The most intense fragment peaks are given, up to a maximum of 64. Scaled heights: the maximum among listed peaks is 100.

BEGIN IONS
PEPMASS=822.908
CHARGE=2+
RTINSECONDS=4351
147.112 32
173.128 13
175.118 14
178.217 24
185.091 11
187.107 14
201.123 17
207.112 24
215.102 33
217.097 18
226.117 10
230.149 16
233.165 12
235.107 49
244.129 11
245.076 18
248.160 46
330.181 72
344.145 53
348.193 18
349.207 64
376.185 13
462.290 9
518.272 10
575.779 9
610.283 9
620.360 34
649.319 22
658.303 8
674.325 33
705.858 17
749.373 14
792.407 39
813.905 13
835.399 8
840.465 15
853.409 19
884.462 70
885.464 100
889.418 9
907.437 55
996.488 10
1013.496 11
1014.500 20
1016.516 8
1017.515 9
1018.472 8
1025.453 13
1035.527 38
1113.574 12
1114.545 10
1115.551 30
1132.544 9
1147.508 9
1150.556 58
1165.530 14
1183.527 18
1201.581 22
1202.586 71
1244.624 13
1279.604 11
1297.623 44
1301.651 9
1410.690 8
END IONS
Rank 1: FSLFDKDGDGTITTK 0.99
Formula: C73H113N17O26
Calculated mass: 1643.8043 Da
Explained intensity: 55%
Measured neutral mass: 1643.801 Da
Termini: one end was not made by the enzyme
Explained peaks: y1 +K = 147.112, y2 +T = 248.160, y3 +T = 349.207, y4 +I = 462.290, y6 +GT = 620.360, y8 +GD = 792.407, y9 +D = 907.437, y10 +K = 1035.527, y10^2+ = 518.272, y11 +D = 1150.556, y11^2+ = 575.779, y12 +F = 1297.623, y12^2+ = 649.319, y13^2+ +L = 705.858, y14^2+ +S = 749.373, b2 +FS = 235.107, b3 +L = 348.193, b5 +FD = 610.283, b7 +KD = 853.409, b9 +GD = 1025.453, b11 +GT = 1183.527, y2-H2O = 230.149, y9-H2O = 889.418, y10-H2O = 1017.515, y11-H2O = 1132.544, b2-H2O = 217.097, b3-H2O = 330.181, b7-H2O = 835.399, a2 = 207.112, precursor-H2O^2+ = 813.905, internal SL-CO = 173.128, internal SL = 201.123, internal DK = 244.129, internal LFD = 376.185

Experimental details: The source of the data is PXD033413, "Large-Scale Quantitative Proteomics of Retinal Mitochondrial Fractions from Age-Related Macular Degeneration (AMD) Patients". The biological source of the sample is Homo sapiens. Sample details: material: retinal pigment epithelium, organelle-enriched fraction; clinical group: early AMD (Minnesota Grading System stage 2). Proteins were proteolysed with trypsin. Instrument for these spectra: Orbitrap Fusion Lumos.